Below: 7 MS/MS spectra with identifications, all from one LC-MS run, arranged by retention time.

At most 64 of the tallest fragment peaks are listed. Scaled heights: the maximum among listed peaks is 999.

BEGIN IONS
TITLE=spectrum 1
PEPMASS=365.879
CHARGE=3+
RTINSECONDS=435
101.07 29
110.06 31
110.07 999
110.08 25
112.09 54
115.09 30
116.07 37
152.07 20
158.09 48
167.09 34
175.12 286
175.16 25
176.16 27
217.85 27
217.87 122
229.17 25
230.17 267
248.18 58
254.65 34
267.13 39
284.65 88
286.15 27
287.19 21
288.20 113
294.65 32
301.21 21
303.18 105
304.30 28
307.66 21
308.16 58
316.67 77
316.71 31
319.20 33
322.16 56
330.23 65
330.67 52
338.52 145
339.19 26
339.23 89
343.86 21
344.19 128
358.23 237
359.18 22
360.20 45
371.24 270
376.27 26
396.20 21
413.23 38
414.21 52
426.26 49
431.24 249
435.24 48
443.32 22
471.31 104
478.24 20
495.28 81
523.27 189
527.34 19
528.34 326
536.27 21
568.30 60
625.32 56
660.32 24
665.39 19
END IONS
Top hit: [+229.1629]-GALGHQQR (very high, 99%)
Calculated monoisotopic mass: 1094.6148 Da
Explained peaks: y1 (175.12), y2 (303.18), y3 (431.24), y4 (568.30), y4^2+ (284.65), y5 (625.32), b1 (287.19), b2 (358.23), b3 (471.31), b4 (528.34), b5 (665.39), y1-NH3 (158.09), y2-NH3 (286.15), y3-H2O (413.23), y3-NH3 (414.21), a2 (330.23), a3 (443.32), p-NH3^3+ (360.20), imm Q (101.07), imm H (110.07), imm R-NH3 (112.09), tag ion (230.17)

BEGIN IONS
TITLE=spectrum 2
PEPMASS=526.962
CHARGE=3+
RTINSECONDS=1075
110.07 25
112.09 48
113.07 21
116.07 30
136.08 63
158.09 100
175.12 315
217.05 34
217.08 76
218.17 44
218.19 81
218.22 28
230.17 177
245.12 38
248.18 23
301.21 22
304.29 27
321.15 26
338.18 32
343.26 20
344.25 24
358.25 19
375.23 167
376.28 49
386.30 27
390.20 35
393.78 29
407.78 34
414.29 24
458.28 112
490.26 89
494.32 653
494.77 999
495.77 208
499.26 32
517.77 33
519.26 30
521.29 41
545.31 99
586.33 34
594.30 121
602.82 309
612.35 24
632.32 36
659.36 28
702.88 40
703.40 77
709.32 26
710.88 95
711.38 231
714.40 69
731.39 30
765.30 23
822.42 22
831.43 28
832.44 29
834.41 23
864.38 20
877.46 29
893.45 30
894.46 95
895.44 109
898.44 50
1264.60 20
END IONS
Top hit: [+229.1629]-K[+229.1629]QVC[+57.0215]DDISR (very high, 99%)
Calculated monoisotopic mass: 1577.8601 Da
Explained peaks: y1 (175.12), y3 (375.23), y4 (490.26), y6 (765.30), y7 (864.38), b2^2+ (358.25), b3^2+ (407.78), b5^2+ (545.31), b6^2+ (602.82), b7^2+ (659.36), b8^2+ (702.88), y1-NH3 (158.09), y2-NH3 (245.12), b6-NH3^2+ (594.30), p-NH3^3+ (521.29), imm R-NH3 (112.09), tag ion (230.17)

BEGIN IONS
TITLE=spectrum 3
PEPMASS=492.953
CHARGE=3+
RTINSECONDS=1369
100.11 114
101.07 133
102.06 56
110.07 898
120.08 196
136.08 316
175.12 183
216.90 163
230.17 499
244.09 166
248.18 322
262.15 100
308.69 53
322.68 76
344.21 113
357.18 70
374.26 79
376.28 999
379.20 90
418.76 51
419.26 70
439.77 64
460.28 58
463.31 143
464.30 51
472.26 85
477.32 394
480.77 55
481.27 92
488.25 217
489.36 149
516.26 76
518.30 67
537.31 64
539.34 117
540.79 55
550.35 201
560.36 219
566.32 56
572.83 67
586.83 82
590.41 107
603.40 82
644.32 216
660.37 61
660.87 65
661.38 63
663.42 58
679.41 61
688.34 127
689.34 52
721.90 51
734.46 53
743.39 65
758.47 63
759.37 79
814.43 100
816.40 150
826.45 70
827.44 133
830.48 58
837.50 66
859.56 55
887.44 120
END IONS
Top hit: [+229.1629]-GNDQVAISSK[+229.1629] (very high, 99%)
Calculated monoisotopic mass: 1475.8350 Da
Explained peaks: y1 (376.28), y2 (463.31), y3 (550.35), y4 (663.42), y5 (734.46), b3 (516.26), b4 (644.32), b5 (743.39), b6 (814.43), y9-H2O^2+ (586.83), imm Q (101.07), tag ion (230.17)

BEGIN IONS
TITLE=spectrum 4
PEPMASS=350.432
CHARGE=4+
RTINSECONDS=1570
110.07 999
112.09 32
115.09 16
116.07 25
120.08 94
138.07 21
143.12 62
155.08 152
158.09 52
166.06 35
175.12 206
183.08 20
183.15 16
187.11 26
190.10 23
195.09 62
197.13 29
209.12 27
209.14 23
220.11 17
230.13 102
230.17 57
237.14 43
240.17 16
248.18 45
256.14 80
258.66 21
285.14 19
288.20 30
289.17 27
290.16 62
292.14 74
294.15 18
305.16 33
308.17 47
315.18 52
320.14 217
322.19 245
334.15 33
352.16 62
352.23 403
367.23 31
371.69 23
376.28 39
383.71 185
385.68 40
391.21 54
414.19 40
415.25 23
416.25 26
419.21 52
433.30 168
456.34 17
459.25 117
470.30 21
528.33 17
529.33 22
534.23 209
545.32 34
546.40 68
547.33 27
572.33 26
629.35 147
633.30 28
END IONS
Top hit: [+229.1629]-GGDLM[+15.9949]AYDRR (high, 90%)
Calculated monoisotopic mass: 1397.6924 Da
Explained peaks: y1 (175.12), y4^2+ (305.16), y6^2+ (414.19), b3 (459.25), b4 (572.33), y1-NH3 (158.09), imm R-NH3 (112.09), tag ion (230.17)

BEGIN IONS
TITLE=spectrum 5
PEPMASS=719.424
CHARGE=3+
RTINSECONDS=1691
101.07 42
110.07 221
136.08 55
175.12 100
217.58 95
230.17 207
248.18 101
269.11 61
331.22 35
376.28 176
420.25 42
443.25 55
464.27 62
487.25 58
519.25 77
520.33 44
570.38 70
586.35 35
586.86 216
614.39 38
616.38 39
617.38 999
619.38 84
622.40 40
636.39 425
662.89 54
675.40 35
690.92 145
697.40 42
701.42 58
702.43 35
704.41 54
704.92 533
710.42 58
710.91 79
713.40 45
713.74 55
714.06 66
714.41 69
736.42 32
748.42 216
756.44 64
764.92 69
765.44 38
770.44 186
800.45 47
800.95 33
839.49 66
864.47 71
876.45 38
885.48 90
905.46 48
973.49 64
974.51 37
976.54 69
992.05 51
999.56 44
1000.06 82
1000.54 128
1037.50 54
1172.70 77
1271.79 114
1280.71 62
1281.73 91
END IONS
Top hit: [+229.1629]-K[+229.1629]GEITGQVHMPSGK[+229.1629] (high, 90%)
Calculated monoisotopic mass: 2155.2392 Da
Explained peaks: y1 (376.28), y3 (520.33), y4 (617.38), y5 (748.42), y6 (885.48), y6^2+ (443.25), b7 (1172.70), b7^2+ (586.86), b8 (1271.79), b8^2+ (636.39), b9^2+ (704.92), b10^2+ (770.44), p-NH3^3+ (713.74), internal HM (269.11), imm Q (101.07), imm H (110.07), tag ion (230.17)

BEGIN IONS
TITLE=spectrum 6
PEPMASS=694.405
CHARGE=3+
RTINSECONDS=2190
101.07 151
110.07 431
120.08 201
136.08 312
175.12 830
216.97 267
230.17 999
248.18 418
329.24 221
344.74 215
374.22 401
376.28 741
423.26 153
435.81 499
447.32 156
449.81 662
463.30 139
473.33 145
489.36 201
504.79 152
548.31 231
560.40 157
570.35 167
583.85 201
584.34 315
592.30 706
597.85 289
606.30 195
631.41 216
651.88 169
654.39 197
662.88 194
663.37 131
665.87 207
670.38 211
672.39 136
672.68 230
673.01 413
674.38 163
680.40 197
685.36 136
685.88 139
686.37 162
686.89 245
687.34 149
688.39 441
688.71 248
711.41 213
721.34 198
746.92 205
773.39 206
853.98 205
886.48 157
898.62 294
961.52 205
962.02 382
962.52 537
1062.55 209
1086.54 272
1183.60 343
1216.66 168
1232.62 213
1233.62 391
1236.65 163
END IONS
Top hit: [+229.1629]-K[+229.1629]TPLPPGEDIIASER (high, 90%)
Calculated monoisotopic mass: 2080.1934 Da
Explained peaks: y1 (175.12), y10 (1086.54), y11 (1183.60), y11^2+ (592.30), b2^2+ (344.74), b4 (898.62), b4^2+ (449.81), tag ion (230.17)

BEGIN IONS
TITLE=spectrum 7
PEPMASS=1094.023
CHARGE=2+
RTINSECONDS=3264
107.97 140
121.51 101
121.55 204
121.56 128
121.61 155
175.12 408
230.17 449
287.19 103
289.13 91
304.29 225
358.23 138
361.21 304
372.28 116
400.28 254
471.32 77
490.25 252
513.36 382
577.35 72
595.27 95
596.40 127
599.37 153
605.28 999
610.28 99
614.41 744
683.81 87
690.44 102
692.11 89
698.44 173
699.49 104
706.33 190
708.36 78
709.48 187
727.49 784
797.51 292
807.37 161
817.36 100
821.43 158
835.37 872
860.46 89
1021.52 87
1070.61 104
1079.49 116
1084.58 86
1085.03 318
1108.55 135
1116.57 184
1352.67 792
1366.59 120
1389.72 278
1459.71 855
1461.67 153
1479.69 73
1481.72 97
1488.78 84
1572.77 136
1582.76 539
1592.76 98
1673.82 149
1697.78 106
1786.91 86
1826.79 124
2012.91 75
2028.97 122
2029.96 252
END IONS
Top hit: [+229.1629]-MEDTEPFSAELLSAMMR (very high, 99%)
Calculated monoisotopic mass: 2186.0261 Da
Explained peaks: y1 (175.12), y5 (595.27), y6 (708.36), y7 (821.43), y9 (1021.52), y10 (1108.55), y12 (1352.67), y13 (1481.72), y14 (1582.76), y15 (1697.78), b1 (361.21), b2 (490.25), b3 (605.28), b4 (706.33), b5 (835.37), b7 (1079.49), b10 (1366.59), b11 (1479.69), b12 (1592.76), b16 (2012.91), y2-NH3 (289.13), b5-H2O (817.36), b11-H2O (1461.67), a5 (807.37), p-H2O^2+ (1085.03), tag ion (230.17)

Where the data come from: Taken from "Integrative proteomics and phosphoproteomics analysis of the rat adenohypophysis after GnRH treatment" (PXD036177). Sampled organism(s): Rattus norvegicus. Experimental condition: material: adenohypophysis; multiplexed conditions: negative control and GnRH (gonadorelin) treated. The protein sample was treated with trypsin for digestion. Peptides were fragmented with HCD and the spectra were recorded on Q Exactive HF.